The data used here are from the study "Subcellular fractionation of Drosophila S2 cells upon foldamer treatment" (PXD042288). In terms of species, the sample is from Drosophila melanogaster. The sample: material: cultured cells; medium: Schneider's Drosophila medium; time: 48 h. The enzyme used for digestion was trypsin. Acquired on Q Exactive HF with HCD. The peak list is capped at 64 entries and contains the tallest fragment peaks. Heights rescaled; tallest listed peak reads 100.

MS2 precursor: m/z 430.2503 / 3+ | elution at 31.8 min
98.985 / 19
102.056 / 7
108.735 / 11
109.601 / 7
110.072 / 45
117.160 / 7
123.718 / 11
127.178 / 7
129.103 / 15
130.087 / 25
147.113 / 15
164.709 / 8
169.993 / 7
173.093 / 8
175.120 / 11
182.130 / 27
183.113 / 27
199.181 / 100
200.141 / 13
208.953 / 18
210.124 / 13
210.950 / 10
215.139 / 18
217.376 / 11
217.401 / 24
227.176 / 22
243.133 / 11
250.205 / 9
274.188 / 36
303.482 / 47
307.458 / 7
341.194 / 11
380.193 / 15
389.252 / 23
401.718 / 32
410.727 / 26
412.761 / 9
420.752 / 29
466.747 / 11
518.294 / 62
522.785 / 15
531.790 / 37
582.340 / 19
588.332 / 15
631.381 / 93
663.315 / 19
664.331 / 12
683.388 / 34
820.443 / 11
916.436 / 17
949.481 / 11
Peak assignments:
102.056	E immonium
110.072	H immonium
129.103	y1-H2O
130.087	y1-NH3
147.113	y1
199.181	a2
227.176	b2
341.194	y3
380.193	internal LEH
401.718	y7-H2O++
410.727	y7++
522.785	y9-H2O++
531.790	y9++
582.340	y5
588.332	y10++
683.388	y6
820.443	y7
949.481	y8
Peptide candidates:
1. LILEHTLQGHK | 0.99
Precursor error: -0.7 ppm
Matched intensity: 41%
Cleavages seen: 8 of 10
Protein's organism: Drosophila melanogaster
Precursor neutral mass: 1287.729 Da